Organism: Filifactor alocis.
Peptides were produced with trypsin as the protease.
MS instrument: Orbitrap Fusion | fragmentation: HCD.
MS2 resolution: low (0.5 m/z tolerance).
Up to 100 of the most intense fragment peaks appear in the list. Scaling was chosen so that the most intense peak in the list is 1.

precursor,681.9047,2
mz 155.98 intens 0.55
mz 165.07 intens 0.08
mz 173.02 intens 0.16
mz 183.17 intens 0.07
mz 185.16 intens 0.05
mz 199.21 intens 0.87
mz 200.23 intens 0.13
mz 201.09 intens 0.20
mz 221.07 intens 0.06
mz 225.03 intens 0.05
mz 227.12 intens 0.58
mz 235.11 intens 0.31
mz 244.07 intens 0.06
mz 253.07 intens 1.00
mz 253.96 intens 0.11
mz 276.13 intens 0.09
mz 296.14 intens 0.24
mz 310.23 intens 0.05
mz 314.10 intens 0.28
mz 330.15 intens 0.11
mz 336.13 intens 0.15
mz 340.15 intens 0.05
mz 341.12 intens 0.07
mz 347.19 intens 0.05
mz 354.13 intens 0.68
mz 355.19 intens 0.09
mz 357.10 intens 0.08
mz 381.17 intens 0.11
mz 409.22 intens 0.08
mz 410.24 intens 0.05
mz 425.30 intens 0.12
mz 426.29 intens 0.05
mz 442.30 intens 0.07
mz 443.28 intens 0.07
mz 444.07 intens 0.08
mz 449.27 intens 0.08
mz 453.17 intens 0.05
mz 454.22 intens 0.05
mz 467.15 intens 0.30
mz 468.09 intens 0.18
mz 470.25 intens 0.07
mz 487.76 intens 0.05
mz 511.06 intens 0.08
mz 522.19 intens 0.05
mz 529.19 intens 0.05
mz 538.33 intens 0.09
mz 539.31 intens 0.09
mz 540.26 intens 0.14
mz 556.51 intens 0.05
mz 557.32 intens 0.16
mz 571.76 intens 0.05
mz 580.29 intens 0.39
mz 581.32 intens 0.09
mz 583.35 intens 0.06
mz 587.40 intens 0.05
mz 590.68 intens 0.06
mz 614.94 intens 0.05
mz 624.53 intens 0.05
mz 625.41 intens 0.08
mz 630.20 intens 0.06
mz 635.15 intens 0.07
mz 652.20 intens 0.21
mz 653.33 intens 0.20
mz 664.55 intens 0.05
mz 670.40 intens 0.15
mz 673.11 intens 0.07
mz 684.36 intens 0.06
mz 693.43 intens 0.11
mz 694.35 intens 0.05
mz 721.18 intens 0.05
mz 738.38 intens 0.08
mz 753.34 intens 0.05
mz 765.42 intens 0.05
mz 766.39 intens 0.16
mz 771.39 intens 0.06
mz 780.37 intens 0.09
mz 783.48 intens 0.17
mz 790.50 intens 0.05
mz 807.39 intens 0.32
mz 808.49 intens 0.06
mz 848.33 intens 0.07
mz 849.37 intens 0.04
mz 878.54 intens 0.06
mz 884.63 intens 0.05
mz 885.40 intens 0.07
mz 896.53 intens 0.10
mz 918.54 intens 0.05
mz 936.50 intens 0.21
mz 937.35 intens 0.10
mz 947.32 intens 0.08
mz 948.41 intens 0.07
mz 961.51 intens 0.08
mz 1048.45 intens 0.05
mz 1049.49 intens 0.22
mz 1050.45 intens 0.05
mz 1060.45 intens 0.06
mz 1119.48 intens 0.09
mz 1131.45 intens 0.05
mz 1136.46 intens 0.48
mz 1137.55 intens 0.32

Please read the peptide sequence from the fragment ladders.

The precursor m/z of 681.9047 at charge 2+ translates to a neutral mass of 1361.795 Da.

For the y series, read from the C-terminus and start from water plus a proton (19.018):
y1 155.98: +136.96 = H
y2 253.07: +97.09 = P
y3 354.13: +101.06 = T
y4 467.15: +113.02 = L/I
y5 580.29: +113.14 = L/I
y6 693.43: +113.14 = L/I
y7 807.39: +113.96 = N
y8 936.50: +129.11 = E
y9 1049.49: +112.99 = L/I
y10 1136.46: +86.97 = S
From the last y ion to the intact peptide (MH+): 226.34 = tentatively E + P, or L/I + L/I, order unknown

b series (read from the N-terminus; start 1.007, a proton):
b2 227.12: +226.11 = tentatively E + P, or L/I + L/I, order unknown
b3 314.10: +86.98 = S
b ion 670.40: +356.30 = an unassigned stretch
b ion 783.48: +113.08 = L/I
b ion 896.53: +113.05 = L/I

That gives [gap 226.11]SLENLLLTPH; these steps do not settle the rest. L is written for L/I.

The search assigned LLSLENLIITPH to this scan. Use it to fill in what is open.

LL accounts for the 226.11 gap (calc. 226.168).
The peptide's calculated mass is 1361.792 Da.

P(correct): 0.99
Fragment ions: 155.98 (y1+); 253.07 (y2+); 354.13 (y3+); 467.15 (y4+); 580.29 (y5+); 693.43 (y6+); 347.19 (y6++); 807.39 (y7+); 936.50 (y8+); 1049.49 (y9+); 1136.46 (y10+); 227.12 (b2+); 314.10 (b3+); 670.40 (b6+); 783.48 (b7+); 896.53 (b8+); 235.11 (y2-H2O+); 336.13 (y3-H2O+); 449.27 (y4-H2O+); 918.54 (y8-H2O+); 296.14 (b3-H2O+); 409.22 (b4-H2O+); 538.33 (b5-H2O+); 765.42 (b7-H2O+); 766.39 (b7-NH3+); 878.54 (b8-H2O+); 199.21 (a2+); 355.19 (y3+ 13C); 581.32 (y5+ 13C); 694.35 (y6+ 13C); 808.49 (y7+ 13C); 937.35 (y8+ 13C); 1050.45 (y9+ 13C); 1137.55 (y10+ 13C)